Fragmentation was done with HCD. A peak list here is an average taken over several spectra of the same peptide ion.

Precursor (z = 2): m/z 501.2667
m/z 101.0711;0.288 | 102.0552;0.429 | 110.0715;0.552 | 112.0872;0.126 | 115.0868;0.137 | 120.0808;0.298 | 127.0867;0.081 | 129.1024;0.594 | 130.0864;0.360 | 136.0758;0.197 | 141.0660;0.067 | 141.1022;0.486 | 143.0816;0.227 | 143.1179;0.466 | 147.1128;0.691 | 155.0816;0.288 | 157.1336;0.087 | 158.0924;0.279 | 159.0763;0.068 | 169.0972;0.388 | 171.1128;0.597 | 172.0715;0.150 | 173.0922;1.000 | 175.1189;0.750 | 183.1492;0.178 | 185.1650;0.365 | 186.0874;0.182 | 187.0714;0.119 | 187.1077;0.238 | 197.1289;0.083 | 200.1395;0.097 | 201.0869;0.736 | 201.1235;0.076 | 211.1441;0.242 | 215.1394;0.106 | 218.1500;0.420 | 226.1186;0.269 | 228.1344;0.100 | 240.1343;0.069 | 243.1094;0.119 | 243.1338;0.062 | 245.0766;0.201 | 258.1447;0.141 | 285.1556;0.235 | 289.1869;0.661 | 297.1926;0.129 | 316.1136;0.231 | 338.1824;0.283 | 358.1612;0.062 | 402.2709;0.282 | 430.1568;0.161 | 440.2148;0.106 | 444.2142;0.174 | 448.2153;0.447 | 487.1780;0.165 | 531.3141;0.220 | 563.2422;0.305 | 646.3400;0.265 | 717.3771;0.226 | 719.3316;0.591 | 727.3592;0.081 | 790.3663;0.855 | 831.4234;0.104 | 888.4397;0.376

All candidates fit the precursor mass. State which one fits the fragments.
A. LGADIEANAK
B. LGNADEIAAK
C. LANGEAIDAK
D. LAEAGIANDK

Select B (LGNADEIAAK).

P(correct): 99%
What each peak is:
- imm E, 102.0552
- y1-H2O, 129.1024
- y1-NH3, 130.0864
- a2, 143.1179
- y1, 147.1128
- b2, 171.1128
- y2-H2O, 200.1395
- y2-NH3, 201.1235
- y2, 218.1500
- int. GNA, 243.1094
- b3, 285.1556
- y3, 289.1869
- int. ADE, 316.1136
- b4-H2O, 338.1824
- int. DEI, 358.1612
- y4, 402.2709
- int. NADE, 430.1568
- y5, 531.3141
- y6, 646.3400
- y7, 717.3771
- y8, 831.4234
- y9, 888.4397